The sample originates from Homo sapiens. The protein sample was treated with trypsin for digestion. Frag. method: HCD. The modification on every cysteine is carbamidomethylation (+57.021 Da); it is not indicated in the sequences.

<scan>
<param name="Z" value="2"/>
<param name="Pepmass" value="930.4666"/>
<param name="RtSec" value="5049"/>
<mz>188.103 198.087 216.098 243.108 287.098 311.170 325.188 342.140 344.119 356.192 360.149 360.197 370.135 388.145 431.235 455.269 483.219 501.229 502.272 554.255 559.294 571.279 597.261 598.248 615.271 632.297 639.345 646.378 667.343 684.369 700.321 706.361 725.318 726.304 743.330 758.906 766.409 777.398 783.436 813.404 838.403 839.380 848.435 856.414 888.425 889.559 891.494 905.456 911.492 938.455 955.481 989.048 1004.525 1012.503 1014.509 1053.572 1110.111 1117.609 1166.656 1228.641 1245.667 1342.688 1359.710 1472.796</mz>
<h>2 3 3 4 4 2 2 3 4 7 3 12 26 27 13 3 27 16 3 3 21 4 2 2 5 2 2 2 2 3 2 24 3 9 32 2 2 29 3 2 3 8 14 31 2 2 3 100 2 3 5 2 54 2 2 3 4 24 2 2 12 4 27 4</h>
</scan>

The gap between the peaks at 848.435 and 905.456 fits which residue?
For a gap of 57.021, the match is glycine (G), with residue mass 57.021.

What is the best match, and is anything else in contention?
[Carbamyl]-ENTLNQLVGAAFGAAGQR
Conf.: 0.99

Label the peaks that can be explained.
internal NT-CO 188.103, internal NT-H2O 198.087, internal NT 216.098, internal NQ 243.108, b2 287.098, internal LNQ 356.192, a3 360.149, y3 360.197, b3-H2O 370.135, b3 388.145, y4 431.235, b4-H2O 483.219, b4 501.229, y5 502.272, y6 559.294, b5-H2O 597.261, b5-NH3 598.248, b5 615.271, y7 706.361, b6-H2O 725.318, b6-NH3 726.304, b6 743.330, y8 777.398, b7-H2O 838.403, b7-NH3 839.380, y9 848.435, b7 856.414, y10-NH3 888.425, y10 905.456, b8-NH3 938.455, b8 955.481, y11 1004.525, b9 1012.503, y12 1117.609, y13-NH3 1228.641, y13 1245.667, y14-NH3 1342.688, y14 1359.710, y15 1472.796

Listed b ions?
b2, b3, b4, b5, b6, b7, b8 and b9.

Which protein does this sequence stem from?
Methylmalonate-semialdehyde/malonate-semialdehyde dehydrogenase [acylating], mitochondrial (ALDH6A1, Q02252), residues 299 to 316.

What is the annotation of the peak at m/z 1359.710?
The annotation at m/z 1359.710 is y14, which stands for the last 14 residues (NQLVGAAFGAAGQR), charge 1+.

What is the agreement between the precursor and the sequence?
From the calculated m/z, 930.4716, an error of -5.3 ppm follows.